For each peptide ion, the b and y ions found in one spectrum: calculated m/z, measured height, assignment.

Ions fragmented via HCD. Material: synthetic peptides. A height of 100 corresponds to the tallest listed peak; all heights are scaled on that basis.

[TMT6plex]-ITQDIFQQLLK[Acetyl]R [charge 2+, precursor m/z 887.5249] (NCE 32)
> 175.12;63 "y1"
> 343.25;95 "b1"
> 345.22;17 "y2"
> 444.30;28 "b2"
> 458.31;15 "y3"
> 571.39;13 "y4"
> 572.36;21 "b3"
> 687.39;100 "b4"
> 699.45;11 "y5"
> 800.47;46 "b5"
> 827.51;12 "y6"
> 947.54;22 "b6"
> 974.58;23 "y7"
> 1075.60;17 "b7"
> 1087.66;52 "y8"
> 1202.69;18 "y9"
> 1203.66;26 "b8"
> 1316.74;12 "b9"
> 1330.75;9 "y10"
> 1429.83;10 "b10"
> 1431.80;44 "y11"
> 1599.93;4 "b11"

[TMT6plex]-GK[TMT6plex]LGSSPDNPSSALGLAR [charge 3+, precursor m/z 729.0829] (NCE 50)
> 175.12;100 "y1"
> 246.16;14 "y2"
> 287.19;23 "b1"
> 322.73;10 "b2^2"
> 359.24;4 "y3"
> 379.27;10 "b3^2"
> 407.78;16 "b4^2"
> 416.26;24 "y4"
> 451.30;21 "b5^2"
> 494.81;23 "b6^2"
> 529.35;20 "y5"
> 600.38;23 "y6"
> 600.85;56 "b8^2"
> 644.45;23 "b2"
> 657.87;37 "b9^2"
> 687.41;24 "y7"
> 706.40;3 "b10^2"
> 774.45;26 "y8"
> 814.56;9 "b4"
> 871.50;41 "y9"
> 901.59;8 "b5"
> 985.54;26 "y10"
> 988.62;6 "b6"
> 1100.57;5 "y11"
> 1197.62;5 "y12"
> 1200.70;5 "b8"
> 1314.74;4 "b9"
> 1428.71;2 "y15"

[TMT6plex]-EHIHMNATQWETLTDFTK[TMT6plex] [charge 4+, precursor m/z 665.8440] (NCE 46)
> 248.64;1 "b2^2"
> 331.17;2 "b6^3"
> 359.21;21 "b1"
> 373.71;54 "b4^2"
> 376.28;81 "y1"
> 439.23;18 "b5^2"
> 477.32;55 "y2"
> 496.25;100 "b6^2"
> 531.77;42 "b7^2"
> 609.36;57 "b3"
> 624.39;31 "y3"
> 646.32;18 "b9^2"
> 739.42;18 "y4"
> 746.41;28 "b4"
> 803.89;2 "b11^2"
> 840.47;14 "y5"
> 877.46;8 "b5"
> 991.50;6 "b6"
> 1062.54;4 "b7"
> 1163.58;1 "b8"

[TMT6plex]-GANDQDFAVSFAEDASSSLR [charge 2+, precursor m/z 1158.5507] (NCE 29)
> 175.12;19 "y1"
> 287.19;9 "b1"
> 288.20;4 "y2"
> 358.23;11 "b2"
> 375.24;4 "y3"
> 462.27;5 "y4"
> 472.27;11 "b3"
> 549.30;8 "y5"
> 587.30;92 "b4"
> 620.34;100 "y6"
> 715.36;13 "b5"
> 735.36;20 "y7"
> 830.38;91 "b6"
> 864.41;7 "y8"
> 935.44;14 "y9"
> 977.45;22 "b7"
> 1048.49;33 "b8"
> 1082.51;15 "y10"
> 1147.56;52 "b9"
> 1169.54;46 "y11"
> 1234.59;15 "b10"
> 1268.61;19 "y12"
> 1339.65;20 "y13"
> 1381.66;7 "b11"
> 1452.70;9 "b12"
> 1486.72;64 "y14"
> 1581.74;10 "b13"
> 1601.74;10 "y15"
> 1696.77;38 "b14"
> 1729.80;39 "y16"
> 1767.80;5 "b15"
> 1844.83;4 "y17"
> 1854.83;3 "b16"
> 1941.87;3 "b17"
> 1958.87;5 "y18"

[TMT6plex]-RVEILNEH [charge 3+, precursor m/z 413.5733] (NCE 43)
> 156.08;100 "y1"
> 193.64;12 "b1^2"
> 243.17;3 "b2^2"
> 285.12;2 "y2"
> 307.69;92 "b3^2"
> 364.24;15 "b4^2"
> 386.27;7 "b1"
> 399.16;3 "y3"
> 420.78;10 "b5^2"
> 477.80;11 "b6^2"
> 485.34;2 "b2"
> 512.25;1 "y4"
> 614.38;37 "b3"
> 727.47;14 "b4"
> 840.55;4 "b5"
> 954.59;5 "b6"

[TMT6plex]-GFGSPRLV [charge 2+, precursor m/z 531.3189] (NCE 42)
> 118.09;6 "y1"
> 231.17;15 "y2"
> 287.19;16 "b1"
> 416.24;53 "b6^2"
> 434.26;11 "b2"
> 472.78;7 "b7^2"
> 484.32;19 "y4"
> 491.28;33 "b3"
> 578.31;100 "b4"
> 628.38;11 "y6"
> 675.37;6 "b5"
> 775.45;10 "y7"

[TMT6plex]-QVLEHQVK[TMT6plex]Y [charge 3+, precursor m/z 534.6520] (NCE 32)
> 182.08;8 "y1"
> 358.23;9 "b1"
> 418.75;38 "b5^2"
> 452.27;16 "y5^2"
> 457.30;18 "b2"
> 482.77;51 "b6^2"
> 532.31;16 "b7^2"
> 539.34;63 "y2"
> 570.38;23 "b3"
> 622.86;2 "y8^2"
> 638.41;67 "y3"
> 699.42;100 "b4"
> 766.47;48 "y4"
> 836.48;24 "b5"
> 903.52;6 "y5"
> 1032.57;3 "y6"
> 1063.61;1 "b7"

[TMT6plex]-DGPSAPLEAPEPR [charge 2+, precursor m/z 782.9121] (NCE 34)
> 175.12;10 "y1"
> 272.17;100 "y2"
> 345.20;39 "b1"
> 401.21;1 "y3"
> 402.22;17 "b2"
> 498.27;11 "y4"
> 499.27;5 "b3"
> 569.30;46 "y5"
> 586.30;16 "b4"
> 657.34;44 "b5"
> 698.35;3 "y6"
> 754.39;3 "b6"
> 811.43;1 "y7"
> 867.48;11 "b7"
> 908.48;24 "y8"
> 979.52;6 "y9"
> 996.52;29 "b8"
> 1066.55;4 "y10"
> 1067.56;19 "b9"
> 1163.61;10 "y11"
> 1164.61;5 "b10"
> 1220.63;36 "y12"
> 1293.65;18 "b11"

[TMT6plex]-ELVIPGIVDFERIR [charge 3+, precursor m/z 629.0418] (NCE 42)
> 175.12;31 "y1"
> 222.66;17 "y3^2"
> 287.18;2 "y4^2"
> 288.20;9 "y2"
> 359.21;39 "b1"
> 360.71;56 "y5^2"
> 418.22;4 "y6^2"
> 444.30;17 "y3"
> 467.76;6 "y7^2"
> 472.30;73 "b2"
> 524.30;2 "y8^2"
> 552.81;2 "y9^2"
> 571.37;100 "b3"
> 601.34;25 "y10^2"
> 657.88;3 "y11^2"
> 684.45;40 "b4"
> 720.42;11 "y5"
> 763.96;2 "y13^2"
> 781.50;1 "b5"
> 799.46;2 "b12^2"
> 835.44;5 "y6"
> 838.52;12 "b6"
> 934.51;4 "y7"
> 951.61;1 "b7"
> 1047.59;1 "y8"
> 1104.62;2 "y9"
> 1201.67;7 "y10"

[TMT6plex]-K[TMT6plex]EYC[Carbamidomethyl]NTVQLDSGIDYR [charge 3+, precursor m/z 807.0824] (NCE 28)
> 175.12;5 "y1"
> 294.22;1 "b1^2"
> 338.18;100 "y2"
> 358.74;7 "b2^2"
> 440.27;4 "b3^2"
> 453.21;2 "y3"
> 520.29;6 "b4^2"
> 577.31;12 "b5^2"
> 587.43;2 "b1"
> 623.31;3 "y5"
> 627.83;33 "b6^2"
> 677.37;35 "b7^2"
> 710.35;26 "y6"
> 716.47;1 "b2"
> 741.39;40 "b8^2"
> 797.94;17 "b9^2"
> 825.37;12 "y7"
> 855.45;36 "b10^2"
> 898.97;4 "b11^2"
> 927.48;5 "b12^2"
> 938.46;10 "y8"
> 984.02;2 "b13^2"
> 1041.53;39 "b14^2"
> 1066.52;14 "y9"
> 1123.06;2 "b15^2"
> 1153.61;1 "b5"
> 1165.58;4 "y10"
> 1254.66;1 "b6"
> 1266.63;1 "y11"
> 1353.72;2 "b7"
> 1380.68;1 "y12"

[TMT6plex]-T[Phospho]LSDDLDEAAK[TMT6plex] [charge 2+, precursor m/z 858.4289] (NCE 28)
> 376.28;100 "y1"
> 411.18;79 "b1"
> 447.31;41 "y2"
> 518.35;50 "y3"
> 524.27;14 "b2"
> 611.30;11 "b3"
> 647.39;92 "y4"
> 726.33;40 "b4"
> 762.42;30 "y5"
> 841.35;47 "b5"
> 875.50;73 "y6"
> 954.44;11 "b6"
> 990.53;52 "y7"
> 1069.47;32 "b7"
> 1105.56;23 "y8"
> 1192.59;40 "y9"
> 1198.51;9 "b8"
> 1269.54;6 "b9"
> 1305.67;49 "y10"
> 1340.58;8 "b10"

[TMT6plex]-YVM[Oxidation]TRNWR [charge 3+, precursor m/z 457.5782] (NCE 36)
> 175.12;88 "y1"
> 238.12;4 "y3^2"
> 316.17;54 "y4^2"
> 361.20;26 "y2"
> 366.70;22 "y5^2"
> 393.23;100 "b1"
> 440.22;4 "y6^2"
> 448.75;7 "b5^2"
> 475.24;52 "y3"
> 492.30;86 "b2"
> 505.77;7 "b6^2"
> 598.81;6 "b7^2"
> 639.34;6 "b3"
> 740.39;4 "b4"

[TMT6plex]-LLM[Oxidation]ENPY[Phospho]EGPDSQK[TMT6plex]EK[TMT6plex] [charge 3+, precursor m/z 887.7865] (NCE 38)
> 343.25;76 "b1"
> 376.28;40 "y1"
> 431.79;9 "y3^2"
> 456.34;51 "b2"
> 495.82;7 "y4^2"
> 505.32;19 "y2"
> 539.34;100 "y5^2"
> 596.85;2 "y6^2"
> 603.37;8 "b3"
> 645.38;24 "y7^2"
> 673.89;43 "y8^2"
> 732.42;10 "b4"
> 738.41;11 "y9^2"
> 846.46;23 "b5"
> 862.58;8 "y3"
> 908.45;25 "y11^2"
> 965.47;4 "y12^2"
> 990.63;2 "y4"
> 1029.99;1 "y13^2"
> 1077.67;8 "y5"
> 1289.75;5 "y7"
> 1315.58;2 "b8"
> 1346.77;10 "y8"
> 1475.81;3 "y9"
> 1815.89;2 "y11"

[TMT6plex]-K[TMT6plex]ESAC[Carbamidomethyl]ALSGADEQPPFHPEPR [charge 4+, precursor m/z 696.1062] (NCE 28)
> 272.17;50 "y2"
> 488.75;100 "y8^2"
> 498.27;30 "y4"
> 553.31;20 "b6^2"
> 609.85;40 "b7^2"
> 653.37;30 "b8^2"
> 681.88;20 "b9^2"
> 717.39;30 "b10^2"
> 762.05;20 "b17^3"
> 774.91;60 "b11^2"
> 837.42;40 "b19^3"
> 839.43;50 "b12^2"
> 879.45;30 "y7"
> 903.46;60 "b13^2"
> 976.50;40 "y8"